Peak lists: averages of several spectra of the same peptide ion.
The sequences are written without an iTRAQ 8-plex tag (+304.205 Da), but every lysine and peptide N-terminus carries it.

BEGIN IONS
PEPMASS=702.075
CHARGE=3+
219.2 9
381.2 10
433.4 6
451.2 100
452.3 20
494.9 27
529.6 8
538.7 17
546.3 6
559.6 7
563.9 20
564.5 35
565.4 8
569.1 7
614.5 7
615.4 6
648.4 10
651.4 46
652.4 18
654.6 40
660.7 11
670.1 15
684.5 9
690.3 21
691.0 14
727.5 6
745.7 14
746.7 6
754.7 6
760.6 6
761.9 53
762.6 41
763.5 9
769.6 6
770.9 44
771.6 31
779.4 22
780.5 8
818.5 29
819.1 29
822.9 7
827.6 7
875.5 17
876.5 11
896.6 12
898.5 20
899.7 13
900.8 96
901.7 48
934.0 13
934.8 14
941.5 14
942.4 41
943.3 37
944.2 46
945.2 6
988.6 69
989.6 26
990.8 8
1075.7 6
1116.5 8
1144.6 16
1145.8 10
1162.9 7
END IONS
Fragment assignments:
m/z 451.2: y1
m/z 452.3: y1 isotope
m/z 494.9: b6++
m/z 538.7: b7++
m/z 564.5: y2
m/z 565.4: y2 isotope
m/z 651.4: y3
m/z 652.4: y3 isotope
m/z 654.6: b9-H2O++
m/z 761.9: b11-H2O++
m/z 770.9: b11++
m/z 779.4: y4
m/z 780.5: y4 isotope
m/z 818.5: b12-H2O++
m/z 875.5: b5
m/z 876.5: b5 isotope
m/z 942.4: y5
m/z 988.6: b6
m/z 989.6: b6 isotope
m/z 1075.7: b7
m/z 1116.5: y7
m/z 1144.6: b8-H2O
m/z 1145.8: b8-H2O isotope
Likeliest peptide: QLSELISSYQSLK
ID confidence: 99%
Mods: only the fixed ones; Intensity explained: 50%; Cleavages seen: 8 of 12; Protein: Magnesium-chelatase subunit ChlH, chloroplastic (CHLH, Q9FNB0); Location: 738-750

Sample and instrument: The material is from Arabidopsis thaliana. The technique used to fragment the peptides was CID. Fragment tolerance: 0.5 m/z.